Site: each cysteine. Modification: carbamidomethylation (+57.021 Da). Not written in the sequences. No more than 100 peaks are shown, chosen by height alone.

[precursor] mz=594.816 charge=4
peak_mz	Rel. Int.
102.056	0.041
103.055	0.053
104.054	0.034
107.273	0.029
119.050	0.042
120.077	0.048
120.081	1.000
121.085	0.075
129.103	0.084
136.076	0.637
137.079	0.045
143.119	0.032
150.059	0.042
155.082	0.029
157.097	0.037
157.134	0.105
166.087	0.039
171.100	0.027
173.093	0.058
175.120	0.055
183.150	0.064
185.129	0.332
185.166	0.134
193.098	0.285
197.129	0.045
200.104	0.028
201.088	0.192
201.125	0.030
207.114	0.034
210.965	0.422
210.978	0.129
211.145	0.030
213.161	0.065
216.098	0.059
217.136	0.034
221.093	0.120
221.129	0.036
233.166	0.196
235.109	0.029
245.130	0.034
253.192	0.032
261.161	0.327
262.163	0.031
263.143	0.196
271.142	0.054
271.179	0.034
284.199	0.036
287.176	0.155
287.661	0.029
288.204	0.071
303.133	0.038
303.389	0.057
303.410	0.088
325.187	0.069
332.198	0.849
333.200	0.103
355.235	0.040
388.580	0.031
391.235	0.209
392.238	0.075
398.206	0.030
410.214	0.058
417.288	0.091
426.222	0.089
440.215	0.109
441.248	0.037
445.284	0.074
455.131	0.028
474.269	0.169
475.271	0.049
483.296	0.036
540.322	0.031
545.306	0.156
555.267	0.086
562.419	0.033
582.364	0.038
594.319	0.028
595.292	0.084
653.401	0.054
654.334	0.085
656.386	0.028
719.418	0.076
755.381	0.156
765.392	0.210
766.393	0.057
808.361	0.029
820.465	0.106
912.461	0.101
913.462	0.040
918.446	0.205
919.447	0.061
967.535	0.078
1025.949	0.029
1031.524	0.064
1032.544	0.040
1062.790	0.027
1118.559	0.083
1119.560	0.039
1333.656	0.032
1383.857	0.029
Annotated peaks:
| m/z | ion |
|---|---|
| 175.120 | y1 +R |
| 426.222 | y4 +GGH |
| 555.267 | y5 +E |
| 654.334 | y6 +V |
| 755.381 | y7 +T |
| 918.446 | y8 +Y |
| 1031.524 | y9 +L |
| 1118.559 | y10 +S |
| 1333.656 | y12 +SQ |
| 213.161 | b2 +VL |
| 284.199 | b3 +A |
| 355.235 | b4 +A |
| 582.364 | b7 +VGA |
| 653.401 | b8 +A |
| 185.166 | a2 |
| 102.056 | Imm-E |
| 136.076 | Imm-Y |
| 137.079 | Imm-Y+i |
| 919.447 | y8+i |
| 1119.560 | y10+i |
Possible identities: {"VLAAVGAAAYGVSQSLYTVEGGHR": "near certain, 99%"}
Elemental formula: C105H166N30O33
Calculated monoisotopic mass: 2375.2234 Da
Intensity explained: 20%
Source protein: Prohibitin (Phb2, A8DYI6)
Organism: Drosophila melanogaster
Precursor neutral mass: 2375.235 Da
Stretches of unproven order: V1-L2, V5-A7, A9-V12, S13-Q14, G21-H23

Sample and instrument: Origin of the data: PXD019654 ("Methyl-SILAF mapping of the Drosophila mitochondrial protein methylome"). Source species: Drosophila melanogaster. Proteolytic enzyme: trypsin. The experiment used HCD for fragmentation.